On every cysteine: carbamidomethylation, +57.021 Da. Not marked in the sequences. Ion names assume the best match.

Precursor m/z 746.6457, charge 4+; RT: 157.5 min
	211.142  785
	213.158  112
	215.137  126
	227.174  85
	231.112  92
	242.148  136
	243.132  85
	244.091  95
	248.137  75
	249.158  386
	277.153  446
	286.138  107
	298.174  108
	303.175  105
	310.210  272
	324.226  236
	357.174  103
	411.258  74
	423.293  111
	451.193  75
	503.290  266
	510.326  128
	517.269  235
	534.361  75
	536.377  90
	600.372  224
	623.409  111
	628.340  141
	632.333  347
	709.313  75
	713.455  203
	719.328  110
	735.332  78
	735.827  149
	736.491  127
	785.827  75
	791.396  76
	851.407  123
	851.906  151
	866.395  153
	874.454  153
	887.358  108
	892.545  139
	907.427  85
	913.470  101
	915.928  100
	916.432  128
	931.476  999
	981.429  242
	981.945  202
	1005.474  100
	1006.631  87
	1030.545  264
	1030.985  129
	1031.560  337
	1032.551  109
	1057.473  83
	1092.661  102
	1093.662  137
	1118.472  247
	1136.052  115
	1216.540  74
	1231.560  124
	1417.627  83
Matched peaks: 517.269 y5; 719.328 y7; 866.395 y8; 981.429 y9; 1118.472 y10; 1231.560 y11; 851.407 y15^2+; 915.928 y16^2+; 1030.985 y18^2+; 1136.052 y20^2+; 277.153 b2; 600.372 b5; 713.455 b6; 735.332 y13-18^2+; 735.827 y13-17^2+; 249.158 a2; 310.210 int. PIV; 324.226 int. LPL; 423.293 int. IPIV; 534.361 int. PLIPI; 851.906 y15^2+ 13C; 916.432 y16^2+ 13C
Best hit: LYLPLIPIVMETLQQLHDFSDSSPAR - 0.90
Mods: none
Monoisotopic mass: 2982.5525 Da
Share of listed intensity explained: 37%
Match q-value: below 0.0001
Species: Sparus aurata
Neutral mass: 2982.554 Da

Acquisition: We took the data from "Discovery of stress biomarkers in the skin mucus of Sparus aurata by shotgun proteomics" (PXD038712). Species sampled: Sparus aurata. Conditions of this sample: material: skin mucus; treatment: hypoxia. The digest was prepared with trypsin. Mass spectrometer: Q Exactive.